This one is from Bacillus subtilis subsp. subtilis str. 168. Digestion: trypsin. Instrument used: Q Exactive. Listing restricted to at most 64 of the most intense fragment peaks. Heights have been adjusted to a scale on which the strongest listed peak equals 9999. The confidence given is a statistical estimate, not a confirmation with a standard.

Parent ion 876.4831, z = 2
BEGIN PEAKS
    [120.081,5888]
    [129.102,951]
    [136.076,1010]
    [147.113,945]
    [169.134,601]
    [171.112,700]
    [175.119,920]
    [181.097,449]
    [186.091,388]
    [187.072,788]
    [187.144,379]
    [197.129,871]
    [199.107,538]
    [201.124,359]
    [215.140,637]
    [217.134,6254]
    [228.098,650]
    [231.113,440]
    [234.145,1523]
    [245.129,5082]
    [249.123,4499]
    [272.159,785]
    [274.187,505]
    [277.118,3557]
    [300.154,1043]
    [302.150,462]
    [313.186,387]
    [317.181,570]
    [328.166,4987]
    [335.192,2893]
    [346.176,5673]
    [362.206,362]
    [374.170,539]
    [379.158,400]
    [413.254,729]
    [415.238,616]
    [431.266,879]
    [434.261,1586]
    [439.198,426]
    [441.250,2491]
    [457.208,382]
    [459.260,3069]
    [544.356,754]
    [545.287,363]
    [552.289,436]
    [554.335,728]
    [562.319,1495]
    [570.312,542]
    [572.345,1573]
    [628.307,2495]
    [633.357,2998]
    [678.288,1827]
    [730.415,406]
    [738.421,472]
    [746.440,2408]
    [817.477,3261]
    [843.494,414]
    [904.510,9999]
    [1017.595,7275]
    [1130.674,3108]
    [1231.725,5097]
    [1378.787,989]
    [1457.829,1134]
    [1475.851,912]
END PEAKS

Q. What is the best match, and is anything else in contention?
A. FEPFTLLSALAQVTSK
Estimated confidence: 99%

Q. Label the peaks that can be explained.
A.
* 120.08 = Imm-F
* 129.10 = y1-18
* 147.11 = y1
* 187.14 = internal-TL-28
* 197.13 = internal-TL-18
* 201.12 = internal-LS
* 215.14 = internal-TL
* 217.13 = internal-PF-28
* 234.15 = y2
* 245.13 = internal-PF
* 249.12 = a2
* 272.16 = internal-LSA
* 277.12 = b2
* 313.19 = internal-LAQ
* 317.18 = y3-18
* 335.19 = y3
* 346.18 = a3
* 362.21 = internal-FTL
* 374.17 = b3
* 434.26 = y4
* 459.26 = internal-PFTL
* 545.29 = y5-17
* 562.32 = y5
* 572.35 = internal-PFTLL
* 633.36 = y6
* 738.42 = y14^2
* 746.44 = y7
* 817.48 = y8
* 904.51 = y9
* 1017.60 = y10
* 1130.67 = y11
* 1231.73 = y12
* 1378.79 = y13
* 1457.83 = y14-18
* 1475.85 = y14

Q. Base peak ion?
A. mz=904.510; ion=y9; description=the last 9 residues (SALAQVTSK), charge 1+

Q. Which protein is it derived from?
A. N-acetyl-S-(2-succino)cysteine monooxygenase (scmK, P54950), residues 75 to 90.